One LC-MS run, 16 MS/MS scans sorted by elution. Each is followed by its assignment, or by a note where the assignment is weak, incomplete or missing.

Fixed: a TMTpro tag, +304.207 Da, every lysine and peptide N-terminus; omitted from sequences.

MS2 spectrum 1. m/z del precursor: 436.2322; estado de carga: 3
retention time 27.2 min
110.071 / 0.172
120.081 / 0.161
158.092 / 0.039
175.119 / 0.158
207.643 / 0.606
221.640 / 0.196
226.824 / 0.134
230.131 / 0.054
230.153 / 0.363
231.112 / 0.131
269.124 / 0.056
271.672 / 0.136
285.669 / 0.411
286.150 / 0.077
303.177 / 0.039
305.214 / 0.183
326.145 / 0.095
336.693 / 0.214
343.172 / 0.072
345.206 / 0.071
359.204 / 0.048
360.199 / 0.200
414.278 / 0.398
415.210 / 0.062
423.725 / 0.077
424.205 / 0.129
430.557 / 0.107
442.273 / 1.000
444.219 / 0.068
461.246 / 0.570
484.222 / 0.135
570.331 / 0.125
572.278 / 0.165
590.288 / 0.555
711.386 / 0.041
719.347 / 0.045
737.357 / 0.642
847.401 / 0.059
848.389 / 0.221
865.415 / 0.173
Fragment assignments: none made
Proposed peptide: unknown

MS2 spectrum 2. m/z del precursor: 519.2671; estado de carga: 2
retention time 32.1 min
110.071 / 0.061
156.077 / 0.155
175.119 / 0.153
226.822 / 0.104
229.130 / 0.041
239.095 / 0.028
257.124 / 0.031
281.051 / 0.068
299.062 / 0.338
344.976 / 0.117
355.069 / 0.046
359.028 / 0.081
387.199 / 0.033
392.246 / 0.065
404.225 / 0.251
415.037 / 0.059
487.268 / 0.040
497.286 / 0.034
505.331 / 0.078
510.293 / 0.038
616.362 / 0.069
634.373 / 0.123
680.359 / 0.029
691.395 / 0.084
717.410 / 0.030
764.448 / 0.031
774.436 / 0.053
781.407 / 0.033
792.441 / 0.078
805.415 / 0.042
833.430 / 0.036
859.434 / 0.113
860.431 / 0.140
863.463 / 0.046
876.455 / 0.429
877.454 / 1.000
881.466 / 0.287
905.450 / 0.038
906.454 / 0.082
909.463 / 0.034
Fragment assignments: none made
Proposed peptide: no confident match

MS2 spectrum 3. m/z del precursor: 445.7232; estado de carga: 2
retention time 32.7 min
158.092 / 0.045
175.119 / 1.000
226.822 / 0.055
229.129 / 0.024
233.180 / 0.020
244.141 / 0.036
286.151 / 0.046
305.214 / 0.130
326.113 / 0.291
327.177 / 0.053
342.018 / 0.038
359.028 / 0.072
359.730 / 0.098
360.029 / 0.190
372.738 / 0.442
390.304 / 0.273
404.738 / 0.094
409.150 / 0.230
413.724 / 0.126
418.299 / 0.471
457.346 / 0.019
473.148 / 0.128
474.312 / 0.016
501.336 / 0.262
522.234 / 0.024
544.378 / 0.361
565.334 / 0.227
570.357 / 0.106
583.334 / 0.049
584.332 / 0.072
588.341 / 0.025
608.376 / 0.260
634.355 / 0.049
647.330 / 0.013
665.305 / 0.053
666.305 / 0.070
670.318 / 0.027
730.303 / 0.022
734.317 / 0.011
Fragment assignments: none made
Proposed peptide: not identified

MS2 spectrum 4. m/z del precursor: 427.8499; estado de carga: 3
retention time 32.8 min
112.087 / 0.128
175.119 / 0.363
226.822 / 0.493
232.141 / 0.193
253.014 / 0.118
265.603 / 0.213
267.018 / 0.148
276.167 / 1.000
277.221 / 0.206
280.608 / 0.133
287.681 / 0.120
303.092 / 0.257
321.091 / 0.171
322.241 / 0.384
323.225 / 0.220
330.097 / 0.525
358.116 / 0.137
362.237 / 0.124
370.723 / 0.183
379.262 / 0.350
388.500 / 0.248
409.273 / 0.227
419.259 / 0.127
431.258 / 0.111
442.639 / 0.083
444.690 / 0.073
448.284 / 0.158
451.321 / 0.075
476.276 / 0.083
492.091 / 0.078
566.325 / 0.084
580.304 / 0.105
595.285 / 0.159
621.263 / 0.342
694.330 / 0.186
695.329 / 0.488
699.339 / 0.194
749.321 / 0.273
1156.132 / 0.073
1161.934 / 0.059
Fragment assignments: none made
Proposed peptide: unassigned

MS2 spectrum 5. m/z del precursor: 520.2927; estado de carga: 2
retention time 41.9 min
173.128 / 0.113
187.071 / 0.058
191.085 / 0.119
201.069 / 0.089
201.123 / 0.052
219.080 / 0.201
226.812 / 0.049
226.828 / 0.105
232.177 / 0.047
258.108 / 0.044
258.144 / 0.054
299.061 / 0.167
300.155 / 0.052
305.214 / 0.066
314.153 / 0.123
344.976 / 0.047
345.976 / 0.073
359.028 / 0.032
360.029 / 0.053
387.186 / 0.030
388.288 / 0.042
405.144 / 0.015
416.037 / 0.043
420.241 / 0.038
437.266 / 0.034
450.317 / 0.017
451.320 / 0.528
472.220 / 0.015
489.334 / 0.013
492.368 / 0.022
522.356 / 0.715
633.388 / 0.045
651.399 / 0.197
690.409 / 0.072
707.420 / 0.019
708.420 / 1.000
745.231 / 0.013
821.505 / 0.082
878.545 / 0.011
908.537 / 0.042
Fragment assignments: none made
Proposed peptide: no peptide assigned

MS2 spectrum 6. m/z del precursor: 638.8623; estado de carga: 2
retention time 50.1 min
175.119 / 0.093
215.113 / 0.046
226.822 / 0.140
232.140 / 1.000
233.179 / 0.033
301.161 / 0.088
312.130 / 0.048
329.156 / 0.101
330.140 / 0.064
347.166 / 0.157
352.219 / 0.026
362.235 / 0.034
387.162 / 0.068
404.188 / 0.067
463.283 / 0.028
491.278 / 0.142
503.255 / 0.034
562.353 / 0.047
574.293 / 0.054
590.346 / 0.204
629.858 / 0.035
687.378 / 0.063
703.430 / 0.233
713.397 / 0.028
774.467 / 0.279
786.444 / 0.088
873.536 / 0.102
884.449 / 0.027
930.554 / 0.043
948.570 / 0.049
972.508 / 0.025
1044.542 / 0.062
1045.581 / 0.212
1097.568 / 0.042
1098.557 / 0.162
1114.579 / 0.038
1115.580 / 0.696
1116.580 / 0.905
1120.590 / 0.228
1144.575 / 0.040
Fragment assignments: none made
Proposed peptide: no peptide assigned

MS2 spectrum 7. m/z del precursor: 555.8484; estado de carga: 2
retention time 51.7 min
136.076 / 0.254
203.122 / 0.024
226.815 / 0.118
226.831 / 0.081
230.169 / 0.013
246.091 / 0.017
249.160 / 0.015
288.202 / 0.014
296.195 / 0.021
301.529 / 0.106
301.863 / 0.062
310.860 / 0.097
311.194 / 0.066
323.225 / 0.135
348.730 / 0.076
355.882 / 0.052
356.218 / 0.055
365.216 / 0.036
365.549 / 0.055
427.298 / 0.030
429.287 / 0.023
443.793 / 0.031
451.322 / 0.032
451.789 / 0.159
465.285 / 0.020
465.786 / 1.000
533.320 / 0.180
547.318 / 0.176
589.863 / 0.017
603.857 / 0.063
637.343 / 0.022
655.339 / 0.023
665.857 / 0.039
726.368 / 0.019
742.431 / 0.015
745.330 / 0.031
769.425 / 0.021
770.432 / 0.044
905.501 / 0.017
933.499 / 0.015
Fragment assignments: none made
Proposed peptide: unassigned

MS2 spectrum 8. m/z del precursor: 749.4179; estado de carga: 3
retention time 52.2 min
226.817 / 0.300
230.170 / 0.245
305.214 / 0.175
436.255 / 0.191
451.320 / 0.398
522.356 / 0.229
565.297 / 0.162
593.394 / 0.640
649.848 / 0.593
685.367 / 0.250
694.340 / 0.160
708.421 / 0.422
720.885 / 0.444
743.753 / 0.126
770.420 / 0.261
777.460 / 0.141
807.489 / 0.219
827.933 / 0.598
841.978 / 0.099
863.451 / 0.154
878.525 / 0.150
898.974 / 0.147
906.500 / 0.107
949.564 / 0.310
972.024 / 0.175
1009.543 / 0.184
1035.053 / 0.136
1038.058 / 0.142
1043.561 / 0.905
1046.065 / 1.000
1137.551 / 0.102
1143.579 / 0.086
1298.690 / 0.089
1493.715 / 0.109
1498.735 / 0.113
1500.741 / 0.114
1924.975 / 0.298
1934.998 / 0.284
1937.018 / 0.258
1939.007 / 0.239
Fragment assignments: none made
Proposed peptide: unknown

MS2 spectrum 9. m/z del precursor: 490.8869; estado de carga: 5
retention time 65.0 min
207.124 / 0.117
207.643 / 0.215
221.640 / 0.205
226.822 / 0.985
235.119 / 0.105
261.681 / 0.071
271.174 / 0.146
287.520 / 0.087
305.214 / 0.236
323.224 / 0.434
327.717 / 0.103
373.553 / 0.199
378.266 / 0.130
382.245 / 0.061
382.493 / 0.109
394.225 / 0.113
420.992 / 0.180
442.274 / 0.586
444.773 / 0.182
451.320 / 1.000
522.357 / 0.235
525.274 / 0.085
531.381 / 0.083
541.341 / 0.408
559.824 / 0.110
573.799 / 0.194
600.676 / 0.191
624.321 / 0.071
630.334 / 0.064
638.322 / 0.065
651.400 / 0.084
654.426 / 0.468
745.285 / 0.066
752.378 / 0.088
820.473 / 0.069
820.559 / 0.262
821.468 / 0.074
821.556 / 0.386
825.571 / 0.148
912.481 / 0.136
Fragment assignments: none made
Proposed peptide: no reliable match

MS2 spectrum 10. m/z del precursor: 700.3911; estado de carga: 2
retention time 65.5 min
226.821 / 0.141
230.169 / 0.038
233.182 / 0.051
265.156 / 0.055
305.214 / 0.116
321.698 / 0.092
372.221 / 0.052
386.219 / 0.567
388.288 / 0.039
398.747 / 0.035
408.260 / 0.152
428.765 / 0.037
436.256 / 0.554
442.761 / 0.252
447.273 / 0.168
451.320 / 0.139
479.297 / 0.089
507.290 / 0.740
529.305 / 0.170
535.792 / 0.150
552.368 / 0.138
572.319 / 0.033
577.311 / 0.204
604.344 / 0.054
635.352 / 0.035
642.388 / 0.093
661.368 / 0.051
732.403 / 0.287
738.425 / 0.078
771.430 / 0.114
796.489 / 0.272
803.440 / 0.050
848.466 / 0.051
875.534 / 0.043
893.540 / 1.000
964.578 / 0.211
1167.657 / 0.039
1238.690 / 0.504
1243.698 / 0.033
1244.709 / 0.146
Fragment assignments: b2 at 529.305, b3 at 642.388, b4 at 771.430, b5++ at 442.761, b7++ at 535.792, b8-H2O++ at 577.311, whole tag at 305.214
Proposed peptide: SHIELEGTLP (45%) or SHIEIEGTLP (45%)
I/L variants: identical fragment masses.

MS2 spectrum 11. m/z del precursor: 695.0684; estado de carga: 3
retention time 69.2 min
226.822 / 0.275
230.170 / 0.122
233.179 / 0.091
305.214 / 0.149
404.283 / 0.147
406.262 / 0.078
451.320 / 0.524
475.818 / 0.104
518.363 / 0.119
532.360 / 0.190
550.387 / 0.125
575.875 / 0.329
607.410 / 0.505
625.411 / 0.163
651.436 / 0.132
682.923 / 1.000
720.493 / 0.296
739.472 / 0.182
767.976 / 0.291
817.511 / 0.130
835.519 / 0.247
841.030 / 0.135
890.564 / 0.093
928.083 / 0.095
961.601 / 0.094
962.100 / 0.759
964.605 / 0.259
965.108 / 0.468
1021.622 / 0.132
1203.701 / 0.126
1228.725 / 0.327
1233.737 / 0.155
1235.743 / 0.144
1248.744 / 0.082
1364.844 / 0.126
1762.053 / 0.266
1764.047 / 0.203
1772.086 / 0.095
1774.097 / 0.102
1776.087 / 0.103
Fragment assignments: none made
Proposed peptide: no reliable match
Seems to contain ions of: VKGGLSVDIGVK, charge 3, m/z 695.44; its peaks: y1 at 451.320, y2 at 550.387, y3 at 607.410, y4 at 720.493, y5 at 835.519, y7 at 1021.622, y10 at 1248.744, b8 at 1364.844

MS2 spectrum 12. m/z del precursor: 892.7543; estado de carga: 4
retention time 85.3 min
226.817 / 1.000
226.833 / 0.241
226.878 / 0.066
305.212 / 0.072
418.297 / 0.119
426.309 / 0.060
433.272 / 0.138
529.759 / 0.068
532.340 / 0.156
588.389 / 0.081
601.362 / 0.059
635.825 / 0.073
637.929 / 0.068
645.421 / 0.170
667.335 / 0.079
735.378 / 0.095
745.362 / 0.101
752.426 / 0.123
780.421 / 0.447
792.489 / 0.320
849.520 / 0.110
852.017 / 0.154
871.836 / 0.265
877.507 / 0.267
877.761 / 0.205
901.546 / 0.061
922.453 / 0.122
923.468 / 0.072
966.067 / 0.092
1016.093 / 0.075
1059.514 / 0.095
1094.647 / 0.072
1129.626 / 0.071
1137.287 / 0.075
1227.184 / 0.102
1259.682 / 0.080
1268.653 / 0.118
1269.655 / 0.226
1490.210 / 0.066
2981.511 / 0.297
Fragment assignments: none made
Proposed peptide: unidentified

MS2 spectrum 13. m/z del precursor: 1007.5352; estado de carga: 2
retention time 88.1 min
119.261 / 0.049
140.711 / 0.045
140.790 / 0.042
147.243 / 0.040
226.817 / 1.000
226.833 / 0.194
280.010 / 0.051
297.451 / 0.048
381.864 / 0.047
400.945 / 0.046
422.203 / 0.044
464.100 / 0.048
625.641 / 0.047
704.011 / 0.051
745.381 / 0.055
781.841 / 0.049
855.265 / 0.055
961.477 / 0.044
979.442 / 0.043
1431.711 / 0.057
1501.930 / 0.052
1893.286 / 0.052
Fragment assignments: none made
Proposed peptide: none found

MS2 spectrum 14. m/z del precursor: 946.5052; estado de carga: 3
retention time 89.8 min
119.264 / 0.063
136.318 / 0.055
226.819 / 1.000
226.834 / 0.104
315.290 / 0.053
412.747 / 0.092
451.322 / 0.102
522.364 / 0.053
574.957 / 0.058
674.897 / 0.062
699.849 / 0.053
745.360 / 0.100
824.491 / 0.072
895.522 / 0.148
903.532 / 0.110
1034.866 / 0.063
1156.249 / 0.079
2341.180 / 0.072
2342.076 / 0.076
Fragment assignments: none made
Proposed peptide: unidentified

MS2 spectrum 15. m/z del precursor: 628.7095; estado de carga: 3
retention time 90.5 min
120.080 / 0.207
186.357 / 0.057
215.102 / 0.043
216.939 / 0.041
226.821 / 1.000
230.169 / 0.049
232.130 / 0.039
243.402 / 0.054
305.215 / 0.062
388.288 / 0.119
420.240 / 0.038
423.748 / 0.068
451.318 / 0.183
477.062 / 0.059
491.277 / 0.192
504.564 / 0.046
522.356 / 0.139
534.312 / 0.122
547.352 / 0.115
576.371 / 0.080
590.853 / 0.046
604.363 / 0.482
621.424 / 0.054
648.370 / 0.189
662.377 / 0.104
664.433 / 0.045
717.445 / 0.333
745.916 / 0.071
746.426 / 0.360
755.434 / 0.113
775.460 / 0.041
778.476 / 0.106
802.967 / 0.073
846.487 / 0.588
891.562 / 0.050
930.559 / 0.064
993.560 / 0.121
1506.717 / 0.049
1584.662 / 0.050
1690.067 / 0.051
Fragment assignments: y2 at 232.130, y3 at 664.433, y4 at 778.476, y5 at 891.562, b1 at 420.240, b2 at 491.277, b3 at 604.363, b4 at 717.445, b5 at 846.487, b6 at 993.560, y2-NH3 at 215.102, a3 at 576.371, int. NK at 547.352, imm. F at 120.080, whole tag at 305.215
Proposed peptide: DAILEFLNKNV (99%)
Elemental formula: C74[13C]14H144N16[15N]4O24 | Share of listed intensity explained: 44% | Order taken from the database: N10-V11

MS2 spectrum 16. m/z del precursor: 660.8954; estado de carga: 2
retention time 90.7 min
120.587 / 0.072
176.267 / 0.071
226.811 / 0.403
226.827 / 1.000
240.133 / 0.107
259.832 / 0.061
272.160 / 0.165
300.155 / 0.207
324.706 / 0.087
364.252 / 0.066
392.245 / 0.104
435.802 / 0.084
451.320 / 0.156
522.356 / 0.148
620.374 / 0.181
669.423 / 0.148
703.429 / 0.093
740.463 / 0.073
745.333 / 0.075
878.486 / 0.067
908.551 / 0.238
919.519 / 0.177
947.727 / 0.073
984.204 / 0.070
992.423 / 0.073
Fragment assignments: none made
Proposed peptide: unassigned

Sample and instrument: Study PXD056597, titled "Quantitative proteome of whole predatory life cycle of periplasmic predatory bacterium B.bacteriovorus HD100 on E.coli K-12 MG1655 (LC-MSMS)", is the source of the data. The sample was obtained from Bdellovibrio bacteriovorus HD100. Recorded for this sample: strain: HD100 and K-12 MG1655; material: cell pellet; genotype: wild type; medium: Ca/HEPES buffer. Protease: trypsin. Measurements were performed with Orbitrap Fusion Lumos as the instrument.